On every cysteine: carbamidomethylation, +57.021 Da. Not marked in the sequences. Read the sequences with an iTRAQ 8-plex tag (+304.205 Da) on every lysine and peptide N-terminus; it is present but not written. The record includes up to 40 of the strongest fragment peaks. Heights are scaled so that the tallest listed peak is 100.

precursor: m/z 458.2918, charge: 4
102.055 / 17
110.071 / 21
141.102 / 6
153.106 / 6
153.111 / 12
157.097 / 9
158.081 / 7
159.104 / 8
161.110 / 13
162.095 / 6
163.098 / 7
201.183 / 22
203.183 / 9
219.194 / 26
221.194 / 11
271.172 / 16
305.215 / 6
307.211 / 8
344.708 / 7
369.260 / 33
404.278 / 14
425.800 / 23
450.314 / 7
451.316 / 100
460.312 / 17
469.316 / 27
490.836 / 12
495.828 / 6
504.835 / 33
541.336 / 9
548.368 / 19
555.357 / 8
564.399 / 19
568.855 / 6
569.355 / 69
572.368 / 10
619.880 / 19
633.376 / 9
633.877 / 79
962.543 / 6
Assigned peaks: y1 +K = 451.316; y2 +I = 564.399; b1²⁺ +K = 369.260; b2²⁺ +L = 425.800; b3²⁺ +S = 469.316; b4²⁺ +A = 504.835; b5²⁺ +E = 569.355; b6²⁺ +E = 633.877; y6-H2O = 962.543; b3-H2O²⁺ = 460.312; b4-H2O²⁺ = 495.828; imm(E) = 102.055; cleaved tag = 305.215
What it could be:
#1 KLSAEEIK - confident
Formula: C61[13C]21H144N19[15N]3O23
Monoisotopic mass: 1829.1390 Da
Intensity explained: 59%
Cleavages seen: 7 of 7
Neutral mass: 1829.138 Da
Stretches of unproven order: none

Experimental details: Organism(s): Phaeodactylum tricornutum. Spectra from LTQ Orbitrap Velos.